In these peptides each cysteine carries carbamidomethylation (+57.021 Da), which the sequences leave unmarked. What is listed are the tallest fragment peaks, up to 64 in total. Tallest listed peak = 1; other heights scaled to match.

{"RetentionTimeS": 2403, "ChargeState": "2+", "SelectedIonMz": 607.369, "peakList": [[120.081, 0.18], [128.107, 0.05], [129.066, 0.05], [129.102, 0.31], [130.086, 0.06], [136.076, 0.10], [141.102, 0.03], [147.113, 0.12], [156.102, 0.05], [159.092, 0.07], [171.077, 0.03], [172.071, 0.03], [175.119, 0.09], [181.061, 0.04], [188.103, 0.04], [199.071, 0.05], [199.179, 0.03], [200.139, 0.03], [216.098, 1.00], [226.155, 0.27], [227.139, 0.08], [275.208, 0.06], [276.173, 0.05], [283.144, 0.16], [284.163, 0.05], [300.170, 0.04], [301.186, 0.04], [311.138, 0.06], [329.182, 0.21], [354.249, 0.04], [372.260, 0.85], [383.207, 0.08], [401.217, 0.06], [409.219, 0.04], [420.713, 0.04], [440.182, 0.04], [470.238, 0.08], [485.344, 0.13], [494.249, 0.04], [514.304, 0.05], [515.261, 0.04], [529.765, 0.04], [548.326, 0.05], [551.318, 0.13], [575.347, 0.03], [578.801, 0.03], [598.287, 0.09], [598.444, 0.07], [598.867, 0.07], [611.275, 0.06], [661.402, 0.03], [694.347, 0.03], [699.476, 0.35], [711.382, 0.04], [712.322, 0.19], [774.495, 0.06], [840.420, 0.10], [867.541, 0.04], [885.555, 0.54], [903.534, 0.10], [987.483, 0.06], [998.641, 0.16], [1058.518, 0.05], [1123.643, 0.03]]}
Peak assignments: 147.113 [y(1)]; 275.208 [y(2)]; 372.260 [y(3)]; 485.344 [y(4)]; 699.476 [y(6)]; 885.555 [y(7)]; 998.641 [y(8)]; 216.098 [b(2)]; 329.182 [b(3)]; 515.261 [b(4)]; 129.102 [y(1)-H2O]; 130.086 [y(1)-NH3]; 354.249 [y(3)-H2O]; 867.541 [y(7)-H2O]; 548.326 [y(9)-NH3²⁺]; 199.071 [b(2)-NH3]; 711.382 [b(6)-H2O]; 188.103 [a(2)]; 301.186 [a(3)]; 226.155 [internal PK]; 300.170 [internal IW]; 383.207 [internal IWT-H2O]; 401.217 [internal IWT]; 514.304 [internal IWTI]; 159.092 [imm(W)]
Possible identities:
  TNIWTIIPKK [99%]
Modifications: none; Formula: C58H96N14O14; Theoretical neutral mass: 1212.7230 Da; Share of listed intensity explained: 65%; Bond coverage: 7 of 9; Stretches of unproven order: T1-N2, T5-I6

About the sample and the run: Dissociation method: HCD. Material: synthetic peptides.